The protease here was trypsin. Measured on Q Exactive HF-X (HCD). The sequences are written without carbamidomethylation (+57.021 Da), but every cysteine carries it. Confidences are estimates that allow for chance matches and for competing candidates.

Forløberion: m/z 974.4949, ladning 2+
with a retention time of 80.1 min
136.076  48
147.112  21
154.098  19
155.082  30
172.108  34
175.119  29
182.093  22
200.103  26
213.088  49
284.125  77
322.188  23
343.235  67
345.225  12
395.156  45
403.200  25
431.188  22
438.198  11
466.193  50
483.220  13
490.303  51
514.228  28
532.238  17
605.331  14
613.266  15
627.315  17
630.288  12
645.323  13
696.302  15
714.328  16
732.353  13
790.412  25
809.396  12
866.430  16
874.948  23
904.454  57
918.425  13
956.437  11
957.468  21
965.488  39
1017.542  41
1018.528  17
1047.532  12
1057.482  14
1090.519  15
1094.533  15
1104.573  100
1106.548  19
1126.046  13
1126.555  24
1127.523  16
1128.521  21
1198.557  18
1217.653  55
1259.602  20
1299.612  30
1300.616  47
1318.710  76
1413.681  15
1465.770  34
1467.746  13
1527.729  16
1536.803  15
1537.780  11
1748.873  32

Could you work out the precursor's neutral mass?
1946.975 Da; that is (m/z − 1.00728) times 2.

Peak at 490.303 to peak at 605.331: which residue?
A difference of 115.028 is observed; it matches aspartate (D), residue mass 115.027.

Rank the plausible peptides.
QAPDAFTLSINGQDFPVK
Conf.: near certain, 99%

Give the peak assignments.
y10	1104.57
APD internal	284.13
y12	1318.71
y3	343.24
y8	904.45
y11	1217.65
y4	490.30
b5-NH3	466.19
PD internal	213.09
b4-NH3	395.16
y9	1017.54
precursor-H2O 2+	965.49
y13	1465.77
a2	172.11
y16	1748.87
b2	200.10
y7	790.41
y16 2+	874.95
b2-H2O	182.09
y1	147.11
PDAFT internal	532.24
y16-NH3 2+	866.43
b6-NH3	613.27
y14	1536.80
y5	605.33
b5	483.22
PDAFTL internal	645.32
b6	630.29

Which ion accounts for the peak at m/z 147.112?
The peak at m/z 147.112 belongs to y1, i.e. the last residue (K), charge 1+.

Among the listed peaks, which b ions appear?
b2, b5 and b6.

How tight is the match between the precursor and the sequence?
The calculated value is m/z 974.4942, and the resulting error is +0.7 ppm.